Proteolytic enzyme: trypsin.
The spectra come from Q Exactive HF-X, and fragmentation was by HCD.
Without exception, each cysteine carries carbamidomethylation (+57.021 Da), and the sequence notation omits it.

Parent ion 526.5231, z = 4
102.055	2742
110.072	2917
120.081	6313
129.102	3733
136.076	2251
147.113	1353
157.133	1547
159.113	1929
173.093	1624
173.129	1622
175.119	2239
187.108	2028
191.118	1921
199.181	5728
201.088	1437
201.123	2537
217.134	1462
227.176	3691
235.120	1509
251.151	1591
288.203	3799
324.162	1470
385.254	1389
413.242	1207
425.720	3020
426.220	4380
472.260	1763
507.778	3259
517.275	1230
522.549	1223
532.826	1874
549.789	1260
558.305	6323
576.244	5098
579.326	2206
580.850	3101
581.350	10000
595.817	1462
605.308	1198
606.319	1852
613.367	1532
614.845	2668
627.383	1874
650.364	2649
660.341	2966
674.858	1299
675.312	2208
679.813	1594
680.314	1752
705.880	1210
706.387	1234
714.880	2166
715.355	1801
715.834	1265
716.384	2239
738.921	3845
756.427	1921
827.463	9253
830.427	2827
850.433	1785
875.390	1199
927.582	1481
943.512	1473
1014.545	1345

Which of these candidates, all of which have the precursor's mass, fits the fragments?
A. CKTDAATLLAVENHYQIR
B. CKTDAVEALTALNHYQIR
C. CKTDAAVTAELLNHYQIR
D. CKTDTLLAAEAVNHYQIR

Answer: B (CKTDAVEALTALNHYQIR).

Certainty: 99%
Peak identities: 175.12 y1 +R, 288.20 y2 +I, 579.33 y4 +YQ, 716.38 y5 +H, 830.43 y6 +N, 943.51 y7 +L, 472.26 y7^2, 1014.55 y8 +A, 507.78 y8^2, 558.31 y9^2 +T, 614.85 y10^2 +L, 650.36 y11^2 +A, 714.88 y12^2 +E, 576.24 b5, 675.31 b6 +V, 875.39 b8 +EA, 549.79 y9-NH3^2, 705.88 y12-H2O^2, 413.24 VEAL internal, 102.06 immonium E, 110.07 immonium H, 136.08 immonium Y, 706.39 y12-H2O^2+i
Likely also present: LLAEELPLR (2+, m/z 527.32): 227.18 b2, 385.25 y3, 627.38 y5, 756.43 y6, 827.46 y7